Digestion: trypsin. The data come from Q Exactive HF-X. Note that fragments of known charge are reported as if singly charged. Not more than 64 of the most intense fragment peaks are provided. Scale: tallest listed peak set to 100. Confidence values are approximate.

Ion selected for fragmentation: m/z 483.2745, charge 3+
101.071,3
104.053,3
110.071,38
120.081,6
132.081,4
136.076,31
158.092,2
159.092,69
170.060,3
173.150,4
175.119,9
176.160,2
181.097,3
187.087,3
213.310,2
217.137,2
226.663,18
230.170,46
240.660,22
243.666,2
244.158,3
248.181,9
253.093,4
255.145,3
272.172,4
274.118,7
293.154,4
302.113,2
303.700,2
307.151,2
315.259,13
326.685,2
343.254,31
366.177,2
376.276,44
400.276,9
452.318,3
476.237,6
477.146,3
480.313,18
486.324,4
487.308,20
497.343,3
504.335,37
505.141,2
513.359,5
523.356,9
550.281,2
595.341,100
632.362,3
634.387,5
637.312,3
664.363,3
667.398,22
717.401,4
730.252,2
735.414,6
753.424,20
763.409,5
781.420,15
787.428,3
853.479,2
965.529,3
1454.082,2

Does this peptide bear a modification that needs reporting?
Yes, this peptide carries a TMT 6/10/11-plex tag on the N-terminus and a TMT 6/10/11-plex tag on K7.

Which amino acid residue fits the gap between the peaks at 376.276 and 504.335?
Subtraction gives 128.059, which matches the residue mass of glutamine (Q) (128.059).

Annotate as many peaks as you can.
376.276 = y1 +K(tmt) | 504.335 = y2 +Q | 667.398 = y3 +Y | 853.479 = y4 +W | 343.254 = b1 +(tmt)-I | 480.313 = b2 +H | 240.660 = b2 2+ | 595.341 = b3 +D | 781.420 = b4 +W | 486.324 = y2-H2O | 487.308 = y2-NH3 | 244.158 = y2-NH3 2+ | 476.237 = y5-NH3 2+ | 763.409 = b4-H2O | 315.259 = a1 | 452.318 = a2 | 753.424 = a4 | 253.093 = internal HD | 274.118 = internal DW-CO | 302.113 = internal DW | 101.071 = imm Q | 110.071 = imm H | 136.076 = imm Y | 159.092 = imm W | 230.170 = whole tag

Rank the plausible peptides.
(tmt)-IHDWYQK(tmt) (99%)

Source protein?
Keratin, type I cytoskeletal 15 (KRT15, P19012), residues 137 to 143.